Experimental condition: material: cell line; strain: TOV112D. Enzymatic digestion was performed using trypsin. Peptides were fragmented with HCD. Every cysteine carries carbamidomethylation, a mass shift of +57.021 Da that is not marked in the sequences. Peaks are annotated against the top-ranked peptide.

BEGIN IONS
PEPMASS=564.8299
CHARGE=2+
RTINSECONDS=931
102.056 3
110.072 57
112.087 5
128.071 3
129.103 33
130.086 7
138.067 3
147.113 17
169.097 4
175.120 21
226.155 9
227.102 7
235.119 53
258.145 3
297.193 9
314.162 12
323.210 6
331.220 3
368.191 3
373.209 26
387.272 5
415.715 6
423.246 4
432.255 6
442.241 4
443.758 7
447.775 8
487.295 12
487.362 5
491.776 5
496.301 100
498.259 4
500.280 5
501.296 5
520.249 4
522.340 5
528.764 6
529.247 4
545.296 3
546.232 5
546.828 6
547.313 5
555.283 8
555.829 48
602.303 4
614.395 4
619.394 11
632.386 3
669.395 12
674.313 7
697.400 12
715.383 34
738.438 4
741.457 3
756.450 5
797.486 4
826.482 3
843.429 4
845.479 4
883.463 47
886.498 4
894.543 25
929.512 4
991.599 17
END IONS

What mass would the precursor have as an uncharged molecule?
1127.645 Da, found by subtracting 1.00728 from the m/z and multiplying the difference by 2.

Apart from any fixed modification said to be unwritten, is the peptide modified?
No modifications to list.

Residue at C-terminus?
Lysine [K].

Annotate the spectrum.
y1+ at 147.113; y3+ at 373.209; y6+ at 669.395; y7+ at 797.486; y8+ at 894.543; y8++ at 447.775; y9+ at 991.599; y9++ at 496.301; b2+ at 235.119; b7+ at 756.450; b9++ at 491.776; y1-H2O+ at 129.103; y1-NH3+ at 130.086; y2-H2O+ at 258.145; y9-H2O++ at 487.295; b3-H2O+ at 314.162; b7-H2O+ at 738.438; precursor-H2O++ at 555.829; int(PA) at 169.097; int(PK) at 226.155; int(PE) at 227.102; int(KPA) at 297.193; int(PPK) at 323.210; int(PKPAK) at 522.340; int(PPKPAK) at 619.394; Imm-E at 102.056; Imm-H at 110.072

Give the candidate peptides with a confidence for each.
{"HPPKPAKPEK": "99%"}